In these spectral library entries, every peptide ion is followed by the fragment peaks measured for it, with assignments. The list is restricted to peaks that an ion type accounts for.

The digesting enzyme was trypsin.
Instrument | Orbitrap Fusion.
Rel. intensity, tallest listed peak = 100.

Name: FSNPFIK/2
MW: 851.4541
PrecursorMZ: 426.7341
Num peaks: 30
120.080 100 imm F
129.102 4 y1-H2O
130.086 5 y1-NH3
147.112 8 y1
202.082 2 int(SN)
207.112 23 a2
212.103 3 int(NP)
217.097 2 b2-H2O
217.134 5 int(PF-CO)
235.107 8 b2
242.186 1 y2-H2O
245.128 11 int(PF)
252.662 1 y4 2+
260.197 9 y2
281.124 1 int(SNP-H2O)
299.135 2 int(SNP)
331.139 1 b3-H2O
358.212 7 int(PFI)
359.171 7 int(NPF)
407.265 3 y3
418.209 4 a4
429.179 2 b4-NH3
446.202 8 b4
472.256 2 int(NPFI)
504.318 27 y4
601.335 4 y5-NH3
618.360 14 y5
687.385 1 y6-H2O
688.364 2 y6-NH3
705.391 32 y6
Chance of being right: 0.99